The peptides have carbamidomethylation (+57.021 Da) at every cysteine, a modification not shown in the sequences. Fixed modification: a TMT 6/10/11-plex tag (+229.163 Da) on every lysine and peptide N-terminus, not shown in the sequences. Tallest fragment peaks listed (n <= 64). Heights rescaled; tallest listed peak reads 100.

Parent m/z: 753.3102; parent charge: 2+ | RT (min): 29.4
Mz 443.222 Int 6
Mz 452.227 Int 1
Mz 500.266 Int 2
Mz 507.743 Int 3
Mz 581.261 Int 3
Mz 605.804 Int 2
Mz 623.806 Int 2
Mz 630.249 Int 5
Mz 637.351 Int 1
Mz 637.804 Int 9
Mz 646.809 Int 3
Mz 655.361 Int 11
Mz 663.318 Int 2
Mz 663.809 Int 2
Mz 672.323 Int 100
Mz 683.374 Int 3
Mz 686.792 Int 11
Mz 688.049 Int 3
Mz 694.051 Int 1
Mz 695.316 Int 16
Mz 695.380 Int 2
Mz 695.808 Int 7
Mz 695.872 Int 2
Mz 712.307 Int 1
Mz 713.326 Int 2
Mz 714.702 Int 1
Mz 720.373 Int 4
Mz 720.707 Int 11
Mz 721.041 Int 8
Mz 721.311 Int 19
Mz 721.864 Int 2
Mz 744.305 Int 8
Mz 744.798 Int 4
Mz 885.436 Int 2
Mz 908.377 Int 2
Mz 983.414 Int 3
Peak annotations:
908.377 → y(7)
983.414 → b(6)
630.249 → b(8) 2+
686.792 → b(9) 2+
500.266 → b(3)-H3PO4
885.436 → b(6)-H3PO4
443.222 → b(6)-H3PO4 2+
507.743 → b(7)-H3PO4 2+
581.261 → b(8)-H3PO4 2+
637.804 → b(9)-H3PO4 2+
721.311 → p-CH4SO 2+
744.305 → p-H2O 2+
744.798 → p-NH3 2+
Candidates:
#1 SNS(ph)RNDEM(ox)LD [55%]
#2 S(ph)NSRNDEM(ox)LD [40%]
These differ only in where the modification sits.
Protein match: Apical membrane antigen 1 (PF3D7_1133400, Q7KQK5)
Residues: 588-597
Precursor neutral mass: 1504.606 Da

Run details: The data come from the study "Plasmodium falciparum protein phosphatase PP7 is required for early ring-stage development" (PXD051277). Source species: Plasmodium falciparum 3D7. Sample details: strain: 3D7 DiCre PP7-HA:loxP; material: schizonts (saponin-lysed parasite pellet); medium: RPMI 1640 with Albumax II in human erythrocytes; extract: SMOAC phosphopeptide enrichment, basic reversed-phase fractionation; tmt channels: vehicle (DMSO) vs rapamycin-induced PP7 disruption, 5 each; fraction: fraction 4. The protease here was trypsin. Spectra from Orbitrap Eclipse, fragmentation method CID.